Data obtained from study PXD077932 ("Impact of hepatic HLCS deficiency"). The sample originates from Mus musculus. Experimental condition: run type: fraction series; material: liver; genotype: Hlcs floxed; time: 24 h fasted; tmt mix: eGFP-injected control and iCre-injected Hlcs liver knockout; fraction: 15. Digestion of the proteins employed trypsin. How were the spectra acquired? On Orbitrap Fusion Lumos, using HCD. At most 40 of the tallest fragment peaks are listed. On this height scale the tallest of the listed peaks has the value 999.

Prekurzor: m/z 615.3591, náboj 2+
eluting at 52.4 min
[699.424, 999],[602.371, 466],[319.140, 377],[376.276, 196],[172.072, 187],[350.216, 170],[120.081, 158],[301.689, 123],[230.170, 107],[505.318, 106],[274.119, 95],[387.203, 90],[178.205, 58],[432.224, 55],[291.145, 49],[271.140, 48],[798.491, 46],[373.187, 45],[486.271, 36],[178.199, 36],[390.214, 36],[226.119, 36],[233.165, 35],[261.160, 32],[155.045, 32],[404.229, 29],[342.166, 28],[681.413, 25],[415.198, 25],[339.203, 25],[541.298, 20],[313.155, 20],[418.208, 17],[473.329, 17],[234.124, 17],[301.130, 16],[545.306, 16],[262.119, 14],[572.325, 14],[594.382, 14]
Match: GNFLVPPEK[TMT6plex]
Posterior probability: 99%
PTMs: a TMT 6/10/11-plex tag on K9
Formula: C55[13C]4H93N12[15N]O15
Theoretical neutral mass: 1228.7019 Da
Error: +1.4 ppm
Intensity explained: 80%
Backbone bonds with an ion: 7 of 8
Protein: Phytanoyl-CoA dioxygenase domain-containing protein 1 (Phyhd1, Q9DB26)
Location: 90-98
Measured neutral mass: 1228.704 Da
Labelled peaks: immonium F at 120.08; b2-NH3+ at 155.05; b2+ at 172.07; whole tag at 230.17; internal FL-CO at 233.17; internal NF-CO at 234.12; internal FL at 261.16; internal NF at 262.12; a3+ at 291.15; b3-H2O+ at 301.13; b3+ at 319.14; y4++ at 350.22; y1+ at 376.28; a4+ at 404.23; b4-NH3+ at 415.20; b4+ at 432.22; y2+ at 505.32; y3+ at 602.37; y4-H2O+ at 681.41; y4+ at 699.42; y5+ at 798.49